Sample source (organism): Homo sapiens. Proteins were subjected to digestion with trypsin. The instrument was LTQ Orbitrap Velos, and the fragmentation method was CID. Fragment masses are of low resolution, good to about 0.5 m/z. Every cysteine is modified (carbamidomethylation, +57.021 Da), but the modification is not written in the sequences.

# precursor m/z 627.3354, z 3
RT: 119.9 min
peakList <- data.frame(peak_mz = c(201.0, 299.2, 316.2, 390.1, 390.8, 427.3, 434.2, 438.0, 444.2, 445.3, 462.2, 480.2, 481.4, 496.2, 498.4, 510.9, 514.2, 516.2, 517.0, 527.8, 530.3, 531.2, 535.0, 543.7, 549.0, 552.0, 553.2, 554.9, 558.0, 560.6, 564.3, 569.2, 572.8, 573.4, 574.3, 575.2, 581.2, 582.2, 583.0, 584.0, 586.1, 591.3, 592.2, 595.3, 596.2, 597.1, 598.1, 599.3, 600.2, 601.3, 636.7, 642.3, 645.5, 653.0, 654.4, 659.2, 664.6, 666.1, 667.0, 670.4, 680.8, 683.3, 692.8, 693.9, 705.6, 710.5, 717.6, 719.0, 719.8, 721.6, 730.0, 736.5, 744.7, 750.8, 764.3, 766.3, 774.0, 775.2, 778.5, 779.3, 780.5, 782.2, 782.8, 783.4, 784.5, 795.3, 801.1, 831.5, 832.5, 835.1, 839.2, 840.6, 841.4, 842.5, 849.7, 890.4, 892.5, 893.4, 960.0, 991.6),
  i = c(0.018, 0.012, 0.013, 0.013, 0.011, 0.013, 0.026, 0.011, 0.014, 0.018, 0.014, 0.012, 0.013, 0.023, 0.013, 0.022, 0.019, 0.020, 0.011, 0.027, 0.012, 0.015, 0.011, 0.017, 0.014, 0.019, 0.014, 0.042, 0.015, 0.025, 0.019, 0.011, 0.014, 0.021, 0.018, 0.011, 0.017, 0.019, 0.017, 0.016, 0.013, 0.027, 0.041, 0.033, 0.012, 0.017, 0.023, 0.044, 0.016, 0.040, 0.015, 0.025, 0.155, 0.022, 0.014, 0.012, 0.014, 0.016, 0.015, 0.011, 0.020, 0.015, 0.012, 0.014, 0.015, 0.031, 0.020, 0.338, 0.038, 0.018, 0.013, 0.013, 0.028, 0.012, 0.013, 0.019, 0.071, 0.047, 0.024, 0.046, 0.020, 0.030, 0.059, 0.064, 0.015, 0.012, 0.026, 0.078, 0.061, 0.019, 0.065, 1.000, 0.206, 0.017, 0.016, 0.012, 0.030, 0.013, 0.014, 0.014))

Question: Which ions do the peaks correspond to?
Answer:
y5: 642.3
y6 +H: 779.3
y7 +L: 892.5
y11++: 645.5
y12++ +F: 719.0
y14++ +DQ: 840.6
b5: 591.3
y7 isotope: 893.4

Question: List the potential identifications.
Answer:
- SIDQFANLVLHQTVER(+10)	99%

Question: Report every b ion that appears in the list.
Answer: b5.

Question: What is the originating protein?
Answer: U6 snRNA-associated Sm-like protein LSm1 (LSM1, O15116), residues 34 to 49.

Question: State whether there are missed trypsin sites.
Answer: No missed sites.

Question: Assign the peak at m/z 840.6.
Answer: For m/z 840.6, the assignment is y14++: the last 14 residues (DQFANLVLHQTVER), charge 2+.